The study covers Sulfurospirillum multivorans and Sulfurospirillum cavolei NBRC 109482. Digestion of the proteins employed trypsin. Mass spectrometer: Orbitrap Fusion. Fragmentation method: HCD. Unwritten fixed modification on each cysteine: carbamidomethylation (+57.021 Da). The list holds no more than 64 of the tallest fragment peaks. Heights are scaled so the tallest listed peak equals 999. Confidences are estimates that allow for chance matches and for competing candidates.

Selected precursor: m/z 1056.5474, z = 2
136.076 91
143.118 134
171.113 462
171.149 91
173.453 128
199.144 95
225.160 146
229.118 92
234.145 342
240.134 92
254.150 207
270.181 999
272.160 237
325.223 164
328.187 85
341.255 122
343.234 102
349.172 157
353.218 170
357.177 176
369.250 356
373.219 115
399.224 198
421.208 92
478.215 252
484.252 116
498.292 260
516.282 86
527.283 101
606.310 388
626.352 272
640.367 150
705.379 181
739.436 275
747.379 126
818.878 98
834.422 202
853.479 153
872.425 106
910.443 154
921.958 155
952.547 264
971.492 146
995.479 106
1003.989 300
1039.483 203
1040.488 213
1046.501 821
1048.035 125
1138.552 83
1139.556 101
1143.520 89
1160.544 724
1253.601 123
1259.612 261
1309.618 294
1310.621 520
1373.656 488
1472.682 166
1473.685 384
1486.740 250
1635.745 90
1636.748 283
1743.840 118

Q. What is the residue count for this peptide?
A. Residue count: 19.

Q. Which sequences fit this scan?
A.
1) AVVVEQLNVNPDEVKEDSK (confidence 99%)

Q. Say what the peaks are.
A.
m/z 143.118: a2
m/z 171.113: b2
m/z 171.149: internal-VV-CO
m/z 199.144: internal-VV
m/z 229.118: internal-VE
m/z 234.145: y2
m/z 270.181: b3
m/z 328.187: internal-VVE
m/z 341.255: a4
m/z 349.172: y3
m/z 357.177: internal-VEQ
m/z 369.250: b4
m/z 478.215: y4
m/z 498.292: b5
m/z 606.310: y5
m/z 626.352: b6
m/z 705.379: y6
m/z 739.436: b7
m/z 834.422: y7
m/z 853.479: b8
m/z 872.425: y15(2+)
m/z 921.958: y16(2+)
m/z 952.547: b9
m/z 971.492: y17(2+)
m/z 1046.501: y9
m/z 1048.035: precursor-NH3(2+)
m/z 1143.520: y10-NH3
m/z 1160.544: y10
m/z 1259.612: y11
m/z 1373.656: y12
m/z 1486.740: y13
m/z 1743.840: y15